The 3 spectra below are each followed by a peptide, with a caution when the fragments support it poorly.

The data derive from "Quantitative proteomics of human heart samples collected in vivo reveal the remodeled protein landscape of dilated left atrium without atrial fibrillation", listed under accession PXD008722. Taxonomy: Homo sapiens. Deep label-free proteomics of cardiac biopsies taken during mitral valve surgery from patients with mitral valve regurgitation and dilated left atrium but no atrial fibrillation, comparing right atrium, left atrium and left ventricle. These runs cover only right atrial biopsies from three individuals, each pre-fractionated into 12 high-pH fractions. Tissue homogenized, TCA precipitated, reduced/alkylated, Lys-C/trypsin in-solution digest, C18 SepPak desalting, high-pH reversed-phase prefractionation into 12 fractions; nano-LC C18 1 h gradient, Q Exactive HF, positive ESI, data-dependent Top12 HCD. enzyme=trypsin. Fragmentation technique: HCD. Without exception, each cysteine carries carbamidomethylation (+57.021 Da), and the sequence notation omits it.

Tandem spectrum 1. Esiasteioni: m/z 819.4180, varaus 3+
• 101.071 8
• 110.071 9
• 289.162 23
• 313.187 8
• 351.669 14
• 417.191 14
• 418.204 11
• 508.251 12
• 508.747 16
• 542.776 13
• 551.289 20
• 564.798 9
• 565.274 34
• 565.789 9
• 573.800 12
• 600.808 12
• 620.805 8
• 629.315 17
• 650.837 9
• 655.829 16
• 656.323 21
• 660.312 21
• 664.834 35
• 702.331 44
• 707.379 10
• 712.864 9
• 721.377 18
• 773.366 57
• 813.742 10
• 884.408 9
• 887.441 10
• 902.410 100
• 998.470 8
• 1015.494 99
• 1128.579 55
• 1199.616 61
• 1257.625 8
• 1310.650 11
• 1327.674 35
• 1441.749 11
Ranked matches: {"RMEKDLNELQALIEAHFENR": 0.99}
Modified residues: none
Explained peaks: {"101.071": "immonium Q", "110.071": "immonium H", "289.162": "y2", "313.187": "LQA internal", "351.669": "y5++", "417.191": "b3", "418.204": "y3", "508.251": "y8++", "508.747": "b8++", "564.798": "y9++", "565.274": "y4", "620.805": "b10-NH3++", "629.315": "b10++", "655.829": "b11-H2O++", "656.323": "b11-NH3++", "660.312": "b5", "664.834": "b11++", "702.331": "y5", "712.864": "b12-NH3++", "721.377": "b12++", "773.366": "y6", "813.742": "precursor-NH3+++", "884.408": "y7-H2O", "887.441": "b7", "902.410": "y7", "998.470": "b8-H2O", "1015.494": "y8", "1128.579": "y9", "1199.616": "y10", "1257.625": "b10", "1310.650": "b11-H2O", "1327.674": "y11", "1441.749": "b12"}

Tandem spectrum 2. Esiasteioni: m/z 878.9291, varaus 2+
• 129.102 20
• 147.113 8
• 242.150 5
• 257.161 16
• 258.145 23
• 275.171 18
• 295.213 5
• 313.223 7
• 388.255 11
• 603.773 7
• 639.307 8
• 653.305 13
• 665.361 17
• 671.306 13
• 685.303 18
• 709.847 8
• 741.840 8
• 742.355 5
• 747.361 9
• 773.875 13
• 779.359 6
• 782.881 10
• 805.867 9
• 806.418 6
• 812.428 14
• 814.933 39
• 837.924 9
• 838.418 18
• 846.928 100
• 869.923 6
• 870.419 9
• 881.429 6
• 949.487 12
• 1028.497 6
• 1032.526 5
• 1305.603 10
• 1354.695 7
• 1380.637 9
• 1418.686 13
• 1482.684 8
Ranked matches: {"KALSNM[Oxidation]M[Oxidation]HFGGYIQK": 0.99}
Modified residues: oxidation on M6 and oxidation on M7
Explained peaks: {"129.102": "y1-H2O", "147.113": "y1", "257.161": "y2-H2O", "258.145": "y2-NH3", "275.171": "y2", "295.213": "b3-H2O", "313.223": "b3", "388.255": "y3", "603.773": "b11++", "665.361": "y6", "685.303": "b12++", "741.840": "b13++", "747.361": "y13-CH4SO++", "779.359": "y13++", "805.867": "b14++", "812.428": "y7", "846.928": "precursor-CH4SO++", "869.923": "precursor-H2O++", "870.419": "precursor-NH3++", "881.429": "b8-CH4SO", "949.487": "y8", "1028.497": "b9-CH4SO", "1032.526": "y9-CH4SO", "1305.603": "b12-CH4SO", "1380.637": "y12-CH4SO", "1418.686": "b13-CH4SO", "1482.684": "b13"}

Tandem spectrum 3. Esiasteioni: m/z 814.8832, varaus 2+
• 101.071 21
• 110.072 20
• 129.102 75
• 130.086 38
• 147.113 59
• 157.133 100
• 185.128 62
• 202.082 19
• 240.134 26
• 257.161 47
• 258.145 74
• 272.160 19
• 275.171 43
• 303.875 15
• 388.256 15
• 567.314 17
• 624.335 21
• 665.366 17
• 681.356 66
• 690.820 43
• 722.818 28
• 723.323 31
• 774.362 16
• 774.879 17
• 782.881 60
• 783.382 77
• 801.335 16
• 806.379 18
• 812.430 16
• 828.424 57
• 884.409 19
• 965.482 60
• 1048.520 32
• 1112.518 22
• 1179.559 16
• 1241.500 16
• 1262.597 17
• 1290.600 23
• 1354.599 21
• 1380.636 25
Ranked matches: {"ALSNM[Oxidation]M[Oxidation]HFGGYIQK": 0.55, "ALSNMM[Oxidation]H[Oxidation]FGGYIQK": 0.45}
The doubt is over which residue is modified.
Explained peaks, assuming the first: {"101.071": "immonium Q", "110.072": "immonium H", "129.102": "y1-H2O", "130.086": "y1-NH3", "147.113": "y1", "157.133": "a2", "185.128": "b2", "257.161": "y2-H2O", "258.145": "y2-NH3", "272.160": "b3", "275.171": "y2", "388.256": "y3", "665.366": "y6", "690.820": "y12-CH4SO++", "722.818": "y12++", "723.323": "y12++ 13C", "782.881": "precursor-CH4SO++", "783.382": "precursor-CH4SO++ 13C", "812.430": "y7", "1179.559": "y10-CH4SO", "1241.500": "b11", "1290.600": "b12-CH4SO", "1354.599": "b12", "1380.636": "y12-CH4SO"}